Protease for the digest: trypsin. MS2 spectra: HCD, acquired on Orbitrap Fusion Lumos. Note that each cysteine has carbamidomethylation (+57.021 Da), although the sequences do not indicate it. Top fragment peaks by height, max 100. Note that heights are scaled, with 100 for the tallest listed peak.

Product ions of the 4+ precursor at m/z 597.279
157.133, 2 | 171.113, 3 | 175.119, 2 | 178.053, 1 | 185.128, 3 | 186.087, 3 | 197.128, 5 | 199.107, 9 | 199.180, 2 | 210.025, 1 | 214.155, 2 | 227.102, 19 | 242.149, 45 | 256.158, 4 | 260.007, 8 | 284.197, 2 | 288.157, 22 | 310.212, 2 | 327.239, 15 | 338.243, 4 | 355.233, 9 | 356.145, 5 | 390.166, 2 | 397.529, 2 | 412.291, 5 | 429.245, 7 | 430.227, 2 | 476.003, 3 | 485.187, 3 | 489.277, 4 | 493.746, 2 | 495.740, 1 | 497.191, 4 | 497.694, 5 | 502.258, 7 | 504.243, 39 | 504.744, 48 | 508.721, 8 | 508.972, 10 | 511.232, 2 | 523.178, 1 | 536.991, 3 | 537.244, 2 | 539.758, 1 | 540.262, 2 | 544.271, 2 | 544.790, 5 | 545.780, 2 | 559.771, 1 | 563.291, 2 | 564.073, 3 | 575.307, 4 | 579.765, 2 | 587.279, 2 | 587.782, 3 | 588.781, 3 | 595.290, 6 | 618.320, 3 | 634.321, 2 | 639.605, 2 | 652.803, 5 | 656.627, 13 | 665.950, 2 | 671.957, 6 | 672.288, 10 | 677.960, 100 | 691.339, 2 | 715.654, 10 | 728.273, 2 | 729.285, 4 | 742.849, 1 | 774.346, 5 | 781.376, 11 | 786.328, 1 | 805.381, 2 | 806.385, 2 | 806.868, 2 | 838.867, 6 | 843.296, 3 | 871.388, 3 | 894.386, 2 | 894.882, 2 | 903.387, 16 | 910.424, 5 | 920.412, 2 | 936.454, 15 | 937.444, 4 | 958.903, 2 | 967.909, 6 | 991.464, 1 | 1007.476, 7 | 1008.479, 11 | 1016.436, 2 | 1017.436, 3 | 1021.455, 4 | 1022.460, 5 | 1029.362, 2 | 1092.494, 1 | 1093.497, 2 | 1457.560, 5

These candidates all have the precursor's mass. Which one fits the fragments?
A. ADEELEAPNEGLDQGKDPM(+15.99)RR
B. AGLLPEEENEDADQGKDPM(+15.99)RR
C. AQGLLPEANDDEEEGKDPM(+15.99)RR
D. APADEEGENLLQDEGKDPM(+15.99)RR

Which one? B, AGLLPEEENEDADQGKDPM(+15.99)RR. b and y ion matches: 6 for A, 16 for B, 3 for C and 3 for D.

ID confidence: 0.99
Peak assignments:
  175.119 y1
  214.155 a3
  242.149 b3
  256.158 y4-CH4SO(2+)
  284.197 int GLL
  288.157 y4(2+)
  327.239 a4
  355.233 b4
  356.145 int PEE
  485.187 int PEEE
  493.746 y8-NH3(2+)
  502.258 y8(2+)
  536.991 y18(4+)
  537.244 y18(4+)+i
  559.771 y9(2+)
  563.291 y10-CH4SO(2+)
  575.307 y4
  595.290 y10(2+)
  652.803 y11(2+)
  677.960 y17(3+)
  715.654 y18(3+)
  728.273 int PEEENE
  774.346 y13(2+)
  806.868 y14-CH4SO(2+)
  838.867 y14(2+)
  871.388 y15-CH4SO(2+)
  894.386 y15-H2O(2+)
  894.882 y15-NH3(2+)
  903.387 y15(2+)
  958.903 y16-H2O(2+)
  967.909 y16(2+)
  1016.436 y17(2+)
Likely interfering peptide: VATDNFDPANK (2+, m/z 596.29): b2 171.113, y4 429.245, y5 544.271, y6 691.339, y7 805.381, y8 920.412, y9 1021.455, y10 1092.494